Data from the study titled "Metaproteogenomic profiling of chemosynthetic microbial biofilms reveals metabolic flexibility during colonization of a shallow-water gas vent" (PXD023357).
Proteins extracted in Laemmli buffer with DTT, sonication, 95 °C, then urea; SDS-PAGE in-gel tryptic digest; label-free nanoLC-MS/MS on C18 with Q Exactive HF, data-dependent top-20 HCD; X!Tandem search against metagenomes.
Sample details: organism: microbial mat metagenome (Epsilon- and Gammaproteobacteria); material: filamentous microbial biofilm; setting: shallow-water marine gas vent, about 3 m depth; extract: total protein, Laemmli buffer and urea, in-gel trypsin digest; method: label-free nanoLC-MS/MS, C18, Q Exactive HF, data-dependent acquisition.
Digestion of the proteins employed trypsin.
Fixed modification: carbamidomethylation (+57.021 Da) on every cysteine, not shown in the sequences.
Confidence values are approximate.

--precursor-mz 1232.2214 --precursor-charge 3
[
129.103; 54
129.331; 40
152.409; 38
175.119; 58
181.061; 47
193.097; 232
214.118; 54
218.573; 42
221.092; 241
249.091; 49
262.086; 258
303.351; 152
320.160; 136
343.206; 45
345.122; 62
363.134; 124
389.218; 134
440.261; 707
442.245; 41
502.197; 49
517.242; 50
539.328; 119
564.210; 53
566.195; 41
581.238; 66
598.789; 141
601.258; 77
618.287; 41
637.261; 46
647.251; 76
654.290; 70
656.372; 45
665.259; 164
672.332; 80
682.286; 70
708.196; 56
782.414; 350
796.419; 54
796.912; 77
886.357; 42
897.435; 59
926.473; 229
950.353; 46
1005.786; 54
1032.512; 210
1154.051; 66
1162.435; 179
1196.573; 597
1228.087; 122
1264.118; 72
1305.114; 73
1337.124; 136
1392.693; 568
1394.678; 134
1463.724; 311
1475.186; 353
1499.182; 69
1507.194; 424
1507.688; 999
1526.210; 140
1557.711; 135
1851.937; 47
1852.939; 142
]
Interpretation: GYVEMTPEDM[Oxidation]AFS[Formyl]EPDPYKAPVPAMDNEVPPAR
Assignment confidence: high, 85%
Could also be: anything else [very low, 15%]
Elemental formula: C162H240N38O55S3 | Theoretical neutral mass: 3693.6313 Da | Backbone bonds with an ion: 17 of 32 | Precursor neutral mass: 3693.642 Da | Residues the ladder does not order: G1-Y2, E4-T6, P7-D9, M10-A11, F12-E14, P15-D16, P17-Y18, P21-V22, P23-M25, N27-E28, P31-A32
Peak annotations: 1507.688 y27(2+), 440.261 y4, 1196.573 y11, 1392.693 y13, 782.414 y7, 1463.724 y14, 221.092 b2, 193.097 a2, 926.473 y17(2+), 1032.512 y19(2+), 598.789 y11(2+), 320.160 b3, 1337.124 y24(2+), 389.218 int PYK, 1228.087 y22(2+), 539.328 y5, 672.332 int PDPYKA, 1305.114 y24-CH4SO(2+), 897.435 y8, 175.119 y1, 796.419 y15(2+), 1851.937 y17, 656.372 int PYKAPV, 343.206 y3